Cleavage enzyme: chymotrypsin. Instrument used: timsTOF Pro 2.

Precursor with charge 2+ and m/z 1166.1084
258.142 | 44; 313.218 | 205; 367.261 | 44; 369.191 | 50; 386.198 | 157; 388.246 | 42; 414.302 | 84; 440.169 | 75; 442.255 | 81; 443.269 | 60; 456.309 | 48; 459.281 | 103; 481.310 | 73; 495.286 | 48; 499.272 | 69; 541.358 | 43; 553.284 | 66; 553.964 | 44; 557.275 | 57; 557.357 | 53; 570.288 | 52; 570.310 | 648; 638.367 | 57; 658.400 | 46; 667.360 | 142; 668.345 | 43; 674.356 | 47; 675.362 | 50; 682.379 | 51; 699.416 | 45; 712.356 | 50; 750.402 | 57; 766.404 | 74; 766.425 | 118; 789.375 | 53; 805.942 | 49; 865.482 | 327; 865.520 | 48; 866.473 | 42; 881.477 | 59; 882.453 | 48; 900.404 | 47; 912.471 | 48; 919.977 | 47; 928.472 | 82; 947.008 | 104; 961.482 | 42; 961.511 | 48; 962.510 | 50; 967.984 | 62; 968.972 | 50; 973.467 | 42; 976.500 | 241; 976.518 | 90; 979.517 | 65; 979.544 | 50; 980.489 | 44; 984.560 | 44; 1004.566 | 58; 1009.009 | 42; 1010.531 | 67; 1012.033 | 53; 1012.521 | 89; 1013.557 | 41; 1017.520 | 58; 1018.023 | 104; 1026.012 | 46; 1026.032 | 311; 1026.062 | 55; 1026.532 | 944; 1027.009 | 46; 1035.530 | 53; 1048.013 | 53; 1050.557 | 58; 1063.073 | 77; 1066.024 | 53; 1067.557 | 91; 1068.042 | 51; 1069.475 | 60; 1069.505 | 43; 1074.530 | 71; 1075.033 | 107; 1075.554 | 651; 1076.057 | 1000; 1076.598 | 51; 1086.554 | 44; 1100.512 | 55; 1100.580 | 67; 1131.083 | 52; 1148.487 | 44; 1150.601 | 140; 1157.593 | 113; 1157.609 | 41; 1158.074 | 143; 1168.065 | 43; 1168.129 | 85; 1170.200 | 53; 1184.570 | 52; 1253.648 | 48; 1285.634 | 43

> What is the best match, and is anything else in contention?
ALQEQPVVNAVIDDTTKEVVY
Chance of being right: 0.99
Other candidates: nothing close

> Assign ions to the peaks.
570.288 (b5), 668.345 (y12-17^2), 766.404 (b7), 865.482 (b8), 866.473 (b8 iso1), 881.477 (y16^2), 961.511 (b9-18), 962.510 (b9-17), 967.984 (b18-17^2), 976.500 (b18^2), 979.517 (b9), 1017.520 (b19-17^2), 1018.023 (b19-17^2 iso1), 1026.032 (b19^2), 1050.557 (b10), 1069.505 (y9), 1075.554 (b20^2), 1076.057 (b20^2 iso1), 1157.593 (precursor-17^2)

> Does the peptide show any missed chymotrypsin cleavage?
1 altogether: after L2.

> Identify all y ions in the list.
y9 and y16.

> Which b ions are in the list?
b5, b7, b8, b9, b10, b18, b19 and b20.